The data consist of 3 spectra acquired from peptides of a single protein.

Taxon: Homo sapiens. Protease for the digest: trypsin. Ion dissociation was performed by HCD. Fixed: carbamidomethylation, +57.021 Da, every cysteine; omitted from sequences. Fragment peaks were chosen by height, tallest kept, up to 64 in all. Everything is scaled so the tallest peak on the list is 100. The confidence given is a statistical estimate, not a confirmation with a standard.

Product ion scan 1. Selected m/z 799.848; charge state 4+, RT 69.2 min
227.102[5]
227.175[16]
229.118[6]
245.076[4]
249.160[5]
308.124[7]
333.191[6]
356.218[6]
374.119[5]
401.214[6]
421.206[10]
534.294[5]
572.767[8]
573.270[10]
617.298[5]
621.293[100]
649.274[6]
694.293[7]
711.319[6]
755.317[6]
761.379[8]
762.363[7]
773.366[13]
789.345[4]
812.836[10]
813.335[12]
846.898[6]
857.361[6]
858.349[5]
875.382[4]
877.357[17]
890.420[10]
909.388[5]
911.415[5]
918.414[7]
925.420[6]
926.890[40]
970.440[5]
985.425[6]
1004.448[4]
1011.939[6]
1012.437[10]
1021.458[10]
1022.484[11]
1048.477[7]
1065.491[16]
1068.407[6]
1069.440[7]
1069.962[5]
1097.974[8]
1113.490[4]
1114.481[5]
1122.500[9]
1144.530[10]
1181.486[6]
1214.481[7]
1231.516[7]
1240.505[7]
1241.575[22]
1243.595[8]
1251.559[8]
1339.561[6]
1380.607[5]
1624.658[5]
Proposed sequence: [+43.0058]-WTHDKYQGDGIVEDEEETMENNEEKK, probability 0.99
Fragment matches:
y6	761.38
y7	890.42
y8	1021.46
y9	1122.50
y10	1251.56
y11	1380.61
y12^2	755.32
y13	1624.66
y13^2	812.84
y14^2	877.36
y15^2	926.89
y17^2	1011.94
y18^2	1069.44
y19^2	1097.97
b5	711.32
b10	1231.52
b16^3	649.27
y8-NH3	1004.45
b5-NH3	694.29
b6-NH3	857.36
b7-NH3	985.43
b10-NH3	1214.48
internal-EDE	374.12
y13^2 13C	813.34
y17^2 13C	1012.44

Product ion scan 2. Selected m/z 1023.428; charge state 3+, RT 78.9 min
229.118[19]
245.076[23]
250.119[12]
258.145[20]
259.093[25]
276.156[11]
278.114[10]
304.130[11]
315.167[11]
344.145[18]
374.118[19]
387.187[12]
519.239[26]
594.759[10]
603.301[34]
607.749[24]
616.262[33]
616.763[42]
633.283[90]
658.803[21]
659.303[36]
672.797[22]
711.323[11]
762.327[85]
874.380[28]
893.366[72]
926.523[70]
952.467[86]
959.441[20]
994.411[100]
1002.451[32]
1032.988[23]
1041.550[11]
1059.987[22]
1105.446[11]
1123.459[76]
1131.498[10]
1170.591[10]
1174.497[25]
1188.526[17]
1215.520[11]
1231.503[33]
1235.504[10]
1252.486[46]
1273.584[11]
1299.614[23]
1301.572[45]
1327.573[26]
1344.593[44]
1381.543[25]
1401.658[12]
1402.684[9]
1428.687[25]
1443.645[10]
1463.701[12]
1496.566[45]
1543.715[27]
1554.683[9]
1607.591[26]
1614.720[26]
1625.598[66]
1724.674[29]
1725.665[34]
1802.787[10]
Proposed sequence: [+43.0058]-WTHDKYQGDGIVEDEEETMENNEEK, probability 0.90; or WTHDK[+43.0058]YQGDGIVEDEEETMENNEEK, probability 0.10
These differ only in where the modification sits.
Fragment matches, taking the likeliest candidate:
y2	276.16
y4	519.24
y5	633.28
y6	762.33
y7	893.37
y8	994.41
y9	1123.46
y10	1252.49
y11	1381.54
y12	1496.57
y13	1625.60
y14	1724.67
b5	711.32
b6	874.38
b7	1002.45
b9	1174.50
b10	1231.50
b10^2	616.26
b11	1344.59
b11^2	672.80
b12	1443.65
y2-H2O	258.15
y3-H2O	387.19
y9-H2O	1105.45
y13-H2O	1607.59
b10-NH3^2	607.75
b11-NH3	1327.57
b13-H2O	1554.68
internal-VE	229.12
internal-ED	245.08
internal-EE	259.09
internal-VED	344.15
internal-EDE	374.12
b10^2 13C	616.76
y14 13C	1725.67

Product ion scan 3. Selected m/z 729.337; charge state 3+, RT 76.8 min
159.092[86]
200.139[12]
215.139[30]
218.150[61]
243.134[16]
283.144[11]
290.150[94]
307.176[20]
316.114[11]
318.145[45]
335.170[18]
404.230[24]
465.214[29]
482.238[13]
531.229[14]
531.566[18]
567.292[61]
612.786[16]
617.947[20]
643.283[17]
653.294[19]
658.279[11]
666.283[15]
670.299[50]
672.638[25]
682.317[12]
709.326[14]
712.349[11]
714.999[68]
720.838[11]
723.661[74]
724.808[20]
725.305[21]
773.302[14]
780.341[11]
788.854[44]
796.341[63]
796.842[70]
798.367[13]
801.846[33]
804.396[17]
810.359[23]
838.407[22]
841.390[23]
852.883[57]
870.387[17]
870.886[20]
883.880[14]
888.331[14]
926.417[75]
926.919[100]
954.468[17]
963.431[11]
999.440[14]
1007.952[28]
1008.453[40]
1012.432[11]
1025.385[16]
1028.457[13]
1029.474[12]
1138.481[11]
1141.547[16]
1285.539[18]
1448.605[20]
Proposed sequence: [+43.0058]-KYFLHDDRDDGVDYWAK, probability 0.99
Fragment matches:
y2	218.15
y3	404.23
y4	567.29
y5	682.32
y7	838.41
y10^2	612.79
y11^2	670.30
y13^2	796.34
y14^2	852.88
y15^2	926.42
y15^3	617.95
y16^2	1007.95
b2	335.17
b3	482.24
b13^2	810.36
y2-H2O	200.14
y16-NH3^2	999.44
b2-NH3	318.15
b3-NH3	465.21
b10-NH3^2	666.28
b13-NH3^2	801.85
a2	307.18
prec-NH3^3	723.66
Imm-W	159.09
y13^2 13C	796.84
y15^2 13C	926.92
y16^2 13C	1008.45

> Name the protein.
Bcl-2-associated transcription factor 1 (BCLAF1, Q9NYF8).

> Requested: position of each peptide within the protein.
KYFLHDDRDDGVDYWAK (845-861), WTHDKYQGDGIVEDEEETMENNEEK (887-911), WTHDKYQGDGIVEDEEETMENNEEKK (887-912).

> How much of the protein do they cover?
Coverage by residue: 43 of 920 (5%).